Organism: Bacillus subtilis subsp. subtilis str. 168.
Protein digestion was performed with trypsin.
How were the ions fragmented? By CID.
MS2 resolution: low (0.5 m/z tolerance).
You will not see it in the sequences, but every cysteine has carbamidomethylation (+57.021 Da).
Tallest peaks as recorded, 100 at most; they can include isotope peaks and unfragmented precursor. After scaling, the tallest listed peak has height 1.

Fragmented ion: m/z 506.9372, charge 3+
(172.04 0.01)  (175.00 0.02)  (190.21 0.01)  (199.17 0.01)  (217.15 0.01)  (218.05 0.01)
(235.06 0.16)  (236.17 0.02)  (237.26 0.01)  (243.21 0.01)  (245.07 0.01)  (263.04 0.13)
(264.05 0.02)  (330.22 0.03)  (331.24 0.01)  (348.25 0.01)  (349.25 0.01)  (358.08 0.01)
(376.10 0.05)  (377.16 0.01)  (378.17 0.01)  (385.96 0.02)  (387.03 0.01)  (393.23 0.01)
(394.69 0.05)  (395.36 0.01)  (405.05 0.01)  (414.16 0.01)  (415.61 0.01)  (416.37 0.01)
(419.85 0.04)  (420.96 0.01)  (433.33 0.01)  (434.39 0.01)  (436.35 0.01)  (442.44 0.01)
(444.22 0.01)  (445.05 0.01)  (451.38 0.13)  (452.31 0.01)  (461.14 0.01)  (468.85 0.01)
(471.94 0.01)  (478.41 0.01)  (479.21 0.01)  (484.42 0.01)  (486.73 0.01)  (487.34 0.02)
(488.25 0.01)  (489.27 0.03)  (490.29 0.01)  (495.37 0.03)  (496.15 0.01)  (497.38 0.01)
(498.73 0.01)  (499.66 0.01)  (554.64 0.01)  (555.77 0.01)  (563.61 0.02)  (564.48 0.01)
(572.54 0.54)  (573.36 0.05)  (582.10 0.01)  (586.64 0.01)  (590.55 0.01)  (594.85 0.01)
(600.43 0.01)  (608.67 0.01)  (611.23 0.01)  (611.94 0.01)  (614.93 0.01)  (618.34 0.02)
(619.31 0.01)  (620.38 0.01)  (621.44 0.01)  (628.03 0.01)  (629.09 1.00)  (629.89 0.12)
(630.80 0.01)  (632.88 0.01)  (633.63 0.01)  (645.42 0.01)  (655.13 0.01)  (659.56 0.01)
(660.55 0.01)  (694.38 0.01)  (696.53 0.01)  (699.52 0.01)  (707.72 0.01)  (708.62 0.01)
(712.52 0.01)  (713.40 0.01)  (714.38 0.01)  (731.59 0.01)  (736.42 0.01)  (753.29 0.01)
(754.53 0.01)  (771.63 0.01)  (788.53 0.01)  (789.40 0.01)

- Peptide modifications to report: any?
  No reportable modification.

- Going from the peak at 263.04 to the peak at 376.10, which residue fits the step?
  The gap amounts to 113.06; the matching residue is leucine or isoleucine (L/I) at residue mass 113.08.

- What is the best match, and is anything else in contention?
  1. DFIELIENEIKR 99%

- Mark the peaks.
  330.22 y5^2+
394.69 y6^2+ +E
451.38 y7^2+ +I
572.54 y9^2+ +EL
629.09 y10^2+ +I
419.85 y10^3+
263.04 b2 +DF
376.10 b3 +I
618.34 b5 +EL
235.06 a2
377.16 b3 iso1
619.31 b5 iso1

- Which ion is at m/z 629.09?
  Ion y10^2+ is the peak at m/z 629.09: the last 10 residues (IELIENEIKR), charge 2+.

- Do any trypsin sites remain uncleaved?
  No cut occurred after K11, so the count is 1.

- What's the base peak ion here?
  What appears at m/z 629.09 is y10^2+, namely the last 10 residues (IELIENEIKR), charge 2+.

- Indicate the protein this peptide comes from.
  Sporulation inhibitor sda (sda, Q7WY62), residues 30 to 41.